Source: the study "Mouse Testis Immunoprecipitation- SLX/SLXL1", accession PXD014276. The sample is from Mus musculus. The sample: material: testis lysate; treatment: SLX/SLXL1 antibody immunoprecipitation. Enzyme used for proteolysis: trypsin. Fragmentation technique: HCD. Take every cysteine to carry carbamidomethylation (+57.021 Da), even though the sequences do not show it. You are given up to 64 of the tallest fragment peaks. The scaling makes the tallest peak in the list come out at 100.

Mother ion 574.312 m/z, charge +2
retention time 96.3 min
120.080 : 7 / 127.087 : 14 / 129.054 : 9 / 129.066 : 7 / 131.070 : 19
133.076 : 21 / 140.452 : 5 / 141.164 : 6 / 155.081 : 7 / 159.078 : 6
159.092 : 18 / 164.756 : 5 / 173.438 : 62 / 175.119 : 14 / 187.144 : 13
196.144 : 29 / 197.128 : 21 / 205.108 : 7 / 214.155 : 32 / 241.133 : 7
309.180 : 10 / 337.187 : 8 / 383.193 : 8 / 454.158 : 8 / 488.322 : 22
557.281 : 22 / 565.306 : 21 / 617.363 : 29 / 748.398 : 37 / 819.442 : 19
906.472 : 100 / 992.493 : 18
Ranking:
* QISAMELSLR (99%)
Modifications: none; Calculated mass: 1146.6067 Da; Bond coverage: 6 of 9; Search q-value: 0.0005; From protein: Kinesin-like protein KIF27 (Kif27, Q7M6Z4); Protein's organism: Mus musculus; Precursor neutral mass: 1146.609 Da
Peak labels: 159.08: int(SA), 175.12: y1, 214.16: a2, 309.18: y5²⁺, 383.19: b4-NH3, 488.32: y4, 565.31: parent-H2O²⁺, 617.36: y5, 748.40: y6, 819.44: y7, 906.47: y8